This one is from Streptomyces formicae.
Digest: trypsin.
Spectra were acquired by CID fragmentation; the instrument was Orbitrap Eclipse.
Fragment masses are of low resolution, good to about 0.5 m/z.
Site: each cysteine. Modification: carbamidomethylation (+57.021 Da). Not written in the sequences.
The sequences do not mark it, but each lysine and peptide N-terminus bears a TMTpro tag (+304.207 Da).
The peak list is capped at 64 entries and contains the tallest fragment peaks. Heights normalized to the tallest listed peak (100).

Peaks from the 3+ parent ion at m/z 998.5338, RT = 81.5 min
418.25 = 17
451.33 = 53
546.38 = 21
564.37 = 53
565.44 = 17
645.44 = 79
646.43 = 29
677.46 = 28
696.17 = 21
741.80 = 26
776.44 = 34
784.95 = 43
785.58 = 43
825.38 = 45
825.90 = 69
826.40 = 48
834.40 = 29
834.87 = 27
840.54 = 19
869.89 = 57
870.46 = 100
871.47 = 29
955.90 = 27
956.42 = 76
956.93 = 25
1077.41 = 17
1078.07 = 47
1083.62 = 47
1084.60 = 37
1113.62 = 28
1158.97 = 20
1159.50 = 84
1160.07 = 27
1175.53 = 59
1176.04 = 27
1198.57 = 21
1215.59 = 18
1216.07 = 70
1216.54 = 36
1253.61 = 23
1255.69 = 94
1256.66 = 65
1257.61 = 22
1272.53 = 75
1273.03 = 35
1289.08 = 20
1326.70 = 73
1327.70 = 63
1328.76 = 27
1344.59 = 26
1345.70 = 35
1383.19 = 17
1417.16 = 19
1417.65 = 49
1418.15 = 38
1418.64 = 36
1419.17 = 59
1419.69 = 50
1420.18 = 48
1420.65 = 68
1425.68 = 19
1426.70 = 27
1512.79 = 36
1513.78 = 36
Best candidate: LAGVPEIEACHSVAGDENYILK, secure
Chemical formula: C120[13C]14H215N29[15N]4O41S; Calculated mass: 2992.5825 Da; Error: -1.0 ppm; Matched intensity: 59%; Cleavages seen: 16 of 21; Neutral mass: 2992.580 Da
Fragment annotation:
ion	m/z
b1	418.25
y1	451.33
b3	546.38
y2	564.37
y2 M+1	565.44
b4	645.44
b4 M+1	646.43
y3	677.46
b11^2	741.80
b12^2	784.95
y12^2	825.90
b13^2	834.40
y4	840.54
b14^2	870.46
b16^2	956.42
b18^2	1077.41
y6	1083.62
y6 M+1	1084.60
b8	1113.62
b19^2	1159.50
y18^2	1175.53
y7	1198.57
b20^2	1216.07
y20^2	1253.61
y8	1255.69
y8 M+1	1256.66
b21^2	1272.53
y21^2	1289.08
y9	1326.70
y9 M+1	1327.70
b10	1344.59
y10	1425.68
y11	1512.79
y11 M+1	1513.78